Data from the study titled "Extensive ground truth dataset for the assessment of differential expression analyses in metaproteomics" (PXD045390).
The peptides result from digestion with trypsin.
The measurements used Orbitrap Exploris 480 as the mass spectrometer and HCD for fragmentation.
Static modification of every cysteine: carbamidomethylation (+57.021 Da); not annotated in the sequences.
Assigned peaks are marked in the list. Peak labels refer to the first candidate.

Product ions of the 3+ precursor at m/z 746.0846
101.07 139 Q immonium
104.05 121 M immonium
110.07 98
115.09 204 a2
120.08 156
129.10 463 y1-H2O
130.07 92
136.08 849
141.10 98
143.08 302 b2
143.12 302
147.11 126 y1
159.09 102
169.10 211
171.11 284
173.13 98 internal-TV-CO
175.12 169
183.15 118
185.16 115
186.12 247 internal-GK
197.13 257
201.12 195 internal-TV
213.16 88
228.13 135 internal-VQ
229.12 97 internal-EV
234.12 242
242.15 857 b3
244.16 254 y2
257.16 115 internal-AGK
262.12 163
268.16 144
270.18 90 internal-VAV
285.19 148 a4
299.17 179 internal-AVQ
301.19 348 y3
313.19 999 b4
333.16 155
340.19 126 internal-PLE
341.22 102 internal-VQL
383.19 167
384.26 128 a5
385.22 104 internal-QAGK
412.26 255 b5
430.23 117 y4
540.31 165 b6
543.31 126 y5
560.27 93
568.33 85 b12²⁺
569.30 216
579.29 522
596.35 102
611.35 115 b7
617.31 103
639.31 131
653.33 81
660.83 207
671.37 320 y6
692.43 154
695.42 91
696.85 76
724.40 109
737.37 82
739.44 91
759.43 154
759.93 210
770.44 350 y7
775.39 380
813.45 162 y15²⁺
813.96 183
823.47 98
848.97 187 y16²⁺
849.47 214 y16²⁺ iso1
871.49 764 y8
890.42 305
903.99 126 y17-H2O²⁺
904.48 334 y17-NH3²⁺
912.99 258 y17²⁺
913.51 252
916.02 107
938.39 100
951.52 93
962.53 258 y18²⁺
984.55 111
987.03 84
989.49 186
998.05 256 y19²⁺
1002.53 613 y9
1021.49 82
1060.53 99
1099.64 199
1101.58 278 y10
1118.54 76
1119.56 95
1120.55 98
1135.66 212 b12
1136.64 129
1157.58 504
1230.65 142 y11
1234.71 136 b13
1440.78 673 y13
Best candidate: AAVAVQAGKPLEVMTVQLEGPK [high, 99%]
Precursor error: +1.0 ppm | Backbone bonds with an ion: 18 of 21 | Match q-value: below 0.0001 | Precursor neutral mass: 2235.232 Da
Apparently also in the isolation window: GIYPAVDPLDSTSR [z=2] - 171.11 (b2); 175.12 (y1); 775.39 (y7); 890.42 (y8); 989.49 (y9); 1060.53 (y10); 1157.58 (y11)